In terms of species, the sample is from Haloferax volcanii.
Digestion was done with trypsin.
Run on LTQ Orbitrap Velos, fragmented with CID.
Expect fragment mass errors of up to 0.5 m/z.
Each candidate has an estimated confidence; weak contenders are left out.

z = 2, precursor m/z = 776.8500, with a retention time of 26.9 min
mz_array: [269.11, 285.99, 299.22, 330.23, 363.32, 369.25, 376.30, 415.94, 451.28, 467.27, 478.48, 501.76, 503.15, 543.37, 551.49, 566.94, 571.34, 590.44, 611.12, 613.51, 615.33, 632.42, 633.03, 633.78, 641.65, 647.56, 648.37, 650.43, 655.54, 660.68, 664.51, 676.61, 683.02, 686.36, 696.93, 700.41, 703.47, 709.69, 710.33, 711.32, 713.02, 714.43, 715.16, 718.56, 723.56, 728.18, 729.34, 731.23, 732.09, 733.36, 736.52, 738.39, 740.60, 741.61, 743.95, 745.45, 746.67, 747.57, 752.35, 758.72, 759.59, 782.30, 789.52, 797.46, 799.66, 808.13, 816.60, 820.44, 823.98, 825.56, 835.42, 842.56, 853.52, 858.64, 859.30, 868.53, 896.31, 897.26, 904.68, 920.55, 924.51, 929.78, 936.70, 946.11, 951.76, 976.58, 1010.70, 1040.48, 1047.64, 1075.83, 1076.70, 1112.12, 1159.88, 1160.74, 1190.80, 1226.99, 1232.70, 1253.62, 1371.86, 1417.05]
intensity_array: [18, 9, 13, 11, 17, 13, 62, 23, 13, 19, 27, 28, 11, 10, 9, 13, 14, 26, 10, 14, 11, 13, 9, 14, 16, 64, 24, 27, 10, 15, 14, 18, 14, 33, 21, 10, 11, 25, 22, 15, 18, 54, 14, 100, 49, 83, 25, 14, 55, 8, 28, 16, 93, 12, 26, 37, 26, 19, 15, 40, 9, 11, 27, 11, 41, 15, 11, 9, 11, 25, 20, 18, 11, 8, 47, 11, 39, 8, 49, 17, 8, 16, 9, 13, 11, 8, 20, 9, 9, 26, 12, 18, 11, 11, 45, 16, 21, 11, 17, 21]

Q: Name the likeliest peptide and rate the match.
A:
* M[+15.9949]NTDGNDAAGTIGATK 99%

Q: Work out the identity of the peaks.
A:
363.32,b3
376.30,y4
478.48,b4
590.44,y6
632.42,b6-17
647.56,y7
648.37,y7 13C
718.56,y8
736.52,a7
789.52,y9
835.42,b8
904.68,y10
1075.83,y12
1076.70,y12 13C
1190.80,y13

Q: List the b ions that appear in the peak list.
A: b3, b4 and b8.